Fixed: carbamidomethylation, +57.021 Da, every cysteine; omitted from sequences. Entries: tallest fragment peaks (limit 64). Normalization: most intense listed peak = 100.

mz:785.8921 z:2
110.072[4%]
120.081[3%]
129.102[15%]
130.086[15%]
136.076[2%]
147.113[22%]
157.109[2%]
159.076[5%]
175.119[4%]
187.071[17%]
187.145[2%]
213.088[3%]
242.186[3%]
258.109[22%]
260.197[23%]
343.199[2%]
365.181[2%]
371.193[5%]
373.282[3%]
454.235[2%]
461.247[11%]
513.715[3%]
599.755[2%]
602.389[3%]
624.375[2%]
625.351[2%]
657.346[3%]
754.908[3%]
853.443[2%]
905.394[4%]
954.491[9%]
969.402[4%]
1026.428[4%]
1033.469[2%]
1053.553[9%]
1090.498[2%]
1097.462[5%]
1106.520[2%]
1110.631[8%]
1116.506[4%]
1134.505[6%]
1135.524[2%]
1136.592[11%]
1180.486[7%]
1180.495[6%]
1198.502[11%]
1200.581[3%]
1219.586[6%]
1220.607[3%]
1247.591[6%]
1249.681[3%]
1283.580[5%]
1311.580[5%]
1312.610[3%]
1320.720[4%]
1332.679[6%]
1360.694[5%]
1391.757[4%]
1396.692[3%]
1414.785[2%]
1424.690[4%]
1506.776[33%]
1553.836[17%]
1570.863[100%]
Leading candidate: DAALM(+15.99)VTNDGATILK plus a sodium ion in place of a proton (+21.982 Da), site not determined (90%)
Taxon: Mus musculus | Measured neutral mass: 1569.770 Da
Peak identities:
* 147.113 = y1
* 260.197 = y2
* 373.282 = y3
* 602.389 = y6
* 853.443 = y8
* 954.491 = y9
* 1053.553 = y10
* 1200.581 = y11
* 657.346 = y12(2+)
* 187.071 = b2
* 258.109 = b3
* 371.193 = b4
* 969.402 = b9
* 1026.428 = b10
* 1097.462 = b11
* 1198.502 = b12
* 1311.580 = b13
* 1424.690 = b14
* 129.102 = y1-H2O
* 130.086 = y1-NH3
* 242.186 = y2-H2O
* 1136.592 = y11-CH4SO
* 1249.681 = y12-CH4SO
* 1320.720 = y13-CH4SO
* 1391.757 = y14-CH4SO
* 905.394 = b9-CH4SO
* 1134.505 = b12-CH4SO
* 1180.495 = b12-H2O
* 1247.591 = b13-CH4SO
* 159.076 = a2
* 343.199 = a4
* 461.247 = int LM(+15.99)VT

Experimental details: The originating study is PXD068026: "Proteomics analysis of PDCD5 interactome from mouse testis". Source species: Mus musculus. Protease for the digest: trypsin. MS used: Q Exactive Plus. Note that fragments of known charge are reported as if singly charged.